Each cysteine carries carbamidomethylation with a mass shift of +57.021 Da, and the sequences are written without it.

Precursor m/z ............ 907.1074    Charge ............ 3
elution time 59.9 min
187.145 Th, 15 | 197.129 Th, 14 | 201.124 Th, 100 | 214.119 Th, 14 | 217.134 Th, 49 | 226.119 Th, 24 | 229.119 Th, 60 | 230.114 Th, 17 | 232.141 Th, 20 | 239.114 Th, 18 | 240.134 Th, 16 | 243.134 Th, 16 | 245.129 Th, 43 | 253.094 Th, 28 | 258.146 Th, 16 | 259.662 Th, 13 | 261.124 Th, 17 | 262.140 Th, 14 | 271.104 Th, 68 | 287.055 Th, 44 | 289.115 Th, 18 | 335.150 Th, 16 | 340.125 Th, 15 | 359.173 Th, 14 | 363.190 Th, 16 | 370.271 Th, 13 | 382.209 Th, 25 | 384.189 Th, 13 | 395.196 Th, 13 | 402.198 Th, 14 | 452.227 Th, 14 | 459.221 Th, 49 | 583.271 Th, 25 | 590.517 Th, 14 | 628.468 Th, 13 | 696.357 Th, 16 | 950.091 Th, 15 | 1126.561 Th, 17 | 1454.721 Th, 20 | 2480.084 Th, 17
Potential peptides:
1) [+43.0058]-ASSIGMLGDKDFLDTPFNAIGYTDK (prob. 40%)
2) none of these (prob. 60%)
Measured neutral mass: 2718.300 Da
Matched peaks: 240.134 is internal SIG-H2O, 258.146 is internal SIG, 261.124 is a3, 262.140 is y2, 271.104 is b3-H2O, 289.115 is b3, 359.173 is internal PFN, 363.190 is y3, 384.189 is b4-H2O, 402.198 is b4, 459.221 is b5, 583.271 is y5, 696.357 is y6, 1454.721 is y13

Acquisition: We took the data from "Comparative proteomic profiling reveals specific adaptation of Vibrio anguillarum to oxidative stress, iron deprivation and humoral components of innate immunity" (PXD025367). The sample material stems from Vibrio anguillarum. Digestion was done with trypsin. Measured on Q Exactive (HCD).